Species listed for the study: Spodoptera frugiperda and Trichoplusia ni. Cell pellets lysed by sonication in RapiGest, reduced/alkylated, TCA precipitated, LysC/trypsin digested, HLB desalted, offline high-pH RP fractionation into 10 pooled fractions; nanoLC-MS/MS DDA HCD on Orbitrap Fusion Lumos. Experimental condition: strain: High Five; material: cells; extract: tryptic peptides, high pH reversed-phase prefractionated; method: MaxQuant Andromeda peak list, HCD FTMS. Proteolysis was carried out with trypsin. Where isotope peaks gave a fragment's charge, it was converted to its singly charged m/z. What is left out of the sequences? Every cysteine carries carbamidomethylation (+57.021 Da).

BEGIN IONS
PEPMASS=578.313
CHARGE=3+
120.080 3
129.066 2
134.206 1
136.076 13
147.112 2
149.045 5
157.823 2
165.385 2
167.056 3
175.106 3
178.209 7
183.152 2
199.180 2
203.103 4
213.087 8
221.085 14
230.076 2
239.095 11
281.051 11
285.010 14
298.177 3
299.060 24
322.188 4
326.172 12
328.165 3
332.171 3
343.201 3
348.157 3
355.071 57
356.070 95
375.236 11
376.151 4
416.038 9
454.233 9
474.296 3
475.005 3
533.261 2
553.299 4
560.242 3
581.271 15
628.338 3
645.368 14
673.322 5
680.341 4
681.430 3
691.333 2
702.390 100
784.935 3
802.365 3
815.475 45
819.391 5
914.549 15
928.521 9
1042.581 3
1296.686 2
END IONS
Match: TTYPDIQVIGGNVVTR (99%)
Formula: C76H125N21O25
Monoisotopic mass: 1731.9155 Da
Explained intensity: 44%
Cleavages seen: 7 of 15
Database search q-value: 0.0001
Protein match: Inosine-5'-monophosphate dehydrogenase (LOC113508532, A0A7E5X472)
Position in protein: 286-301
Order not fixed by the main ion series: Y3-I6, G11-V13, V14-R16
Peak identities: Imm-Y (136.08); a2 (175.11); b2 (203.10); PDI internal (326.17); GGNV internal (328.17); b3-H2O (348.16); y3 (375.24); YPD internal (376.15); PDIQ internal (454.23); PDIQV internal (553.30); b5-H2O (560.24); y6-NH3 (628.34); y6 (645.37); b6-H2O (673.32); b6 (691.33); y7 (702.39); b7-NH3 (802.37); y8 (815.48); b7 (819.39); y9 (914.55)